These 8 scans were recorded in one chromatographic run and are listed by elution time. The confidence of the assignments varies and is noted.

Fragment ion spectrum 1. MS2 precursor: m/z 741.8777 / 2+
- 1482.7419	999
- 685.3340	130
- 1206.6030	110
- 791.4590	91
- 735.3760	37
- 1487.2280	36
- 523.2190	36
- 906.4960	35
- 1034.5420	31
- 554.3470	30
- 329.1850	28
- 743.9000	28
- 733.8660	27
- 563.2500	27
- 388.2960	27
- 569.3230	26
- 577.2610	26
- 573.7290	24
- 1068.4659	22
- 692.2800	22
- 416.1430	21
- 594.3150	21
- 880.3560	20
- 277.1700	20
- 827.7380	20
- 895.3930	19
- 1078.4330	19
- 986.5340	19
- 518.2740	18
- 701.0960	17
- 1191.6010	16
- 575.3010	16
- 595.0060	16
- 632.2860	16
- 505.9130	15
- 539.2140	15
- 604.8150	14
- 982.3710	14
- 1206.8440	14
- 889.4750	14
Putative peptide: IYGN[Deamidated]QDTSSQLKK (0.75); alternatively IYGNQ[Deamidated]DTSSQLKK (0.20)
Same sequence; the site is what is uncertain.
Labelled peaks (first sequence): 388.2960 y3, 416.1430 internal GN[Deamidated]QD, 575.3010 y10^2+, 577.2610 b5, 685.3340 y12^2+, 692.2800 b6, 791.4590 y7, 880.3560 b8, 889.4750 y8-17, 906.4960 y8, 1034.5420 y9, 1078.4330 b10-17, 1206.6030 y11, 1482.7419 parent

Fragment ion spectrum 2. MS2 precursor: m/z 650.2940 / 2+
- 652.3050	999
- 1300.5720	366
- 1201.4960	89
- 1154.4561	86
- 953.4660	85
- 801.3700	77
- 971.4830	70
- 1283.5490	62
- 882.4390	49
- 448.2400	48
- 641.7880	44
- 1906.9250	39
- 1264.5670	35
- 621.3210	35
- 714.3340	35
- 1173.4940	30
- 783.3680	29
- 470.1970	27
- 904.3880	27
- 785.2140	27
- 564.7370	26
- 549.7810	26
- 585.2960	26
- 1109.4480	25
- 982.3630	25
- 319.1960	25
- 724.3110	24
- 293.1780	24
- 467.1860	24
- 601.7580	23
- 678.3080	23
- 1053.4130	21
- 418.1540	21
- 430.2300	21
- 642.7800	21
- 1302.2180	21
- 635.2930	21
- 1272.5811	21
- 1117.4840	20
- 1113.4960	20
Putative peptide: no reliable match

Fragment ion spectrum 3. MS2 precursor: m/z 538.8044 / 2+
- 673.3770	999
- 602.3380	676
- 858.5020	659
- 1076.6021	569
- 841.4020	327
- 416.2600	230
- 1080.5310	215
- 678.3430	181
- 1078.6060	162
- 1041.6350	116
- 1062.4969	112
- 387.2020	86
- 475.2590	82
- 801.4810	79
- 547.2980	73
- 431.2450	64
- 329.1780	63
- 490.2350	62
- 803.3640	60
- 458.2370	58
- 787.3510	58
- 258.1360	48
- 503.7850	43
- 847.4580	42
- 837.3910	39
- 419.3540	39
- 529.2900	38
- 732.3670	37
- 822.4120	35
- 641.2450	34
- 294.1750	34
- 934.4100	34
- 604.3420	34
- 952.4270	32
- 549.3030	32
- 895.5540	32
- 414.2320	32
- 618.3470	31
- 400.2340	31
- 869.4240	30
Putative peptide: AFK[Carbamidomethyl]AWAVAR (0.60); alternatively [Carbamidomethyl]-AFKAWAVAR (0.15); alternatively another sequence or form (0.25)
Same sequence; the site is what is uncertain.
Labelled peaks (first sequence): 387.2020 b3-17, 416.2600 y4, 458.2370 b4-17, 475.2590 b4, 602.3380 y5, 673.3770 y6, 858.5020 y7, 1076.6021 parent

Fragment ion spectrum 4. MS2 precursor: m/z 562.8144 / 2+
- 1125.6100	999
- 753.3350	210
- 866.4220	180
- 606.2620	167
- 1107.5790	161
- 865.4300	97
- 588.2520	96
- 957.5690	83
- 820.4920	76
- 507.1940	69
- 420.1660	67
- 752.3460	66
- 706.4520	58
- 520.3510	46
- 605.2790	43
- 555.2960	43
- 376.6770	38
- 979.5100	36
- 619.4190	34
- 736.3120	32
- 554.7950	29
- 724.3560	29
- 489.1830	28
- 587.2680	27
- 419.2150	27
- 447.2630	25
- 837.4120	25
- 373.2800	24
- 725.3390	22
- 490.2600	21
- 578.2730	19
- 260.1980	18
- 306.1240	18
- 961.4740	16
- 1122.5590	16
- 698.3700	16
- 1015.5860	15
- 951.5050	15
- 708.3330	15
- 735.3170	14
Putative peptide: not identified

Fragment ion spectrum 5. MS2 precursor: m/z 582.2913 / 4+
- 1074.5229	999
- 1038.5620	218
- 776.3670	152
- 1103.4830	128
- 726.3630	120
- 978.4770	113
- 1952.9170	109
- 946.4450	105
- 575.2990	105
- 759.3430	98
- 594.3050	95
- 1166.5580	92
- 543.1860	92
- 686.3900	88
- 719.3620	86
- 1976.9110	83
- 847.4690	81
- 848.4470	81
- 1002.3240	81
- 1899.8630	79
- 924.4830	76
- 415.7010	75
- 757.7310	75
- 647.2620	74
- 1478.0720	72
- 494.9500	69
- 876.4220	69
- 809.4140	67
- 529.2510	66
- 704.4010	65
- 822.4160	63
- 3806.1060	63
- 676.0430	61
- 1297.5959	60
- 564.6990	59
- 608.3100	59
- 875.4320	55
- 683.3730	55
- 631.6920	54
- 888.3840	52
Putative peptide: GQ[Ammonia-loss]PREPQVYTLPPSREEMTK (0.20); alternatively GQPREPQ[Ammonia-loss]VYTLPPSREEMTK (0.20); alternatively another sequence or form (0.60)
Same sequence; the site is what is uncertain.
Labelled peaks (first sequence): 529.2510 y9-17^2+, 594.3050 y10^2+, 608.3100 internal PREPQ, 726.3630 y12^2+, 759.3430 b7-17, 776.3670 b7, 875.4320 b8, 1074.5229 y9

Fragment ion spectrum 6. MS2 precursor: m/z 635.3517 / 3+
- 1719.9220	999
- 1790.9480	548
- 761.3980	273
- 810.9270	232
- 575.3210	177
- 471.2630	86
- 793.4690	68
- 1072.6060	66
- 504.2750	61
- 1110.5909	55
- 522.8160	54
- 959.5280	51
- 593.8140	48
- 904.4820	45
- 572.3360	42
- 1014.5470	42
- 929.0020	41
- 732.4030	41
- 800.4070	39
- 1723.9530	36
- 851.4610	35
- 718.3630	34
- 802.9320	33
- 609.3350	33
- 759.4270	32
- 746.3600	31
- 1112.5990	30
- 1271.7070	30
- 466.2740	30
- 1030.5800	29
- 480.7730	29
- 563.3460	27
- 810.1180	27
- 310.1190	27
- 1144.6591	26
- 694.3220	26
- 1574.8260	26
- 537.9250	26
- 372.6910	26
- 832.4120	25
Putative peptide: LKEASESVAALSKELEAK selected as M+1 (0.30); alternatively RFSGLSAELRNQLDVAK (0.10); alternatively another sequence or form (0.60)
Different peptides fit this precursor.
Labelled peaks (first sequence): 593.8140 b12^2+

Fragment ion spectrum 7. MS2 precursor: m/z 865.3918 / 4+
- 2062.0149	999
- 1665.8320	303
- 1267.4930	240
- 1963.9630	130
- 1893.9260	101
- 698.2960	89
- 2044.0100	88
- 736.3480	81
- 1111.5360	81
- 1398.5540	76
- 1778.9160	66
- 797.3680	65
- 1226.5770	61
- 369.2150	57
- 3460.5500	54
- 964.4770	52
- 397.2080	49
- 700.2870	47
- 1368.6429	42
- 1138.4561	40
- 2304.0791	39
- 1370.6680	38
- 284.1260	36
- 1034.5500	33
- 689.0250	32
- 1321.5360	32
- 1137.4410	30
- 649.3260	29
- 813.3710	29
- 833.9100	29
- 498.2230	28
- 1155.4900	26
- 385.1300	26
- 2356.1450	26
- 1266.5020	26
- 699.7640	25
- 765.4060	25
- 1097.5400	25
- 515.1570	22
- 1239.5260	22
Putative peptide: SHC[Carbamidomethyl]IAEVENDE[Dehydrated]MPADLPSLAADFVESKDVC[Carbamidomethyl]K (0.30); alternatively another sequence or form (0.70)
Labelled peaks: 284.1260 internal PAD, 369.2150 internal PSLA, 385.1300 b3, 397.2080 internal PADL, 649.3260 y5, 698.2960 b6, 797.3680 b7, 964.4770 y8, 1111.5360 y9, 1137.4410 b10-18, 1138.4561 b10-17, 1155.4900 b10, 1226.5770 y10, 1239.5260 b23-17^2+, 1266.5020 b11, 1368.6429 y12, 1665.8320 y15, 1778.9160 y16, 1893.9260 y17, 2044.0100 y19-18, 2062.0149 y19, 2304.0791 y21

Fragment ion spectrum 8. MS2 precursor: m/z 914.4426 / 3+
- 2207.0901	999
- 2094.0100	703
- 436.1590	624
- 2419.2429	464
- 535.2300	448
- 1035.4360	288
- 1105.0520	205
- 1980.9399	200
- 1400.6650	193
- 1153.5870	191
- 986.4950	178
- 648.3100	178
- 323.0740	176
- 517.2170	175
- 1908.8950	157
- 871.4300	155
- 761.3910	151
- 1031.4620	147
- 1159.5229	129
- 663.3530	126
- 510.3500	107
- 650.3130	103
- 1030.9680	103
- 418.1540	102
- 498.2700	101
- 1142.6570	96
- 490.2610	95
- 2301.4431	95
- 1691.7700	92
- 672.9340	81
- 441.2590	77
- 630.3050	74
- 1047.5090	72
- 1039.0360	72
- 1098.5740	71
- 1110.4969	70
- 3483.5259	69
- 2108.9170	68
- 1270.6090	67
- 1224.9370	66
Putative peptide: unidentified

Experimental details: The sample was taken from Homo sapiens. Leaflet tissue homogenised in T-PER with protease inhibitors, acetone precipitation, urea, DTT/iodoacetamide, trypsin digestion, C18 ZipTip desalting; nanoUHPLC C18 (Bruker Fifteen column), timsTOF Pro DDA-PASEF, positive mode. For digestion, trypsin was used.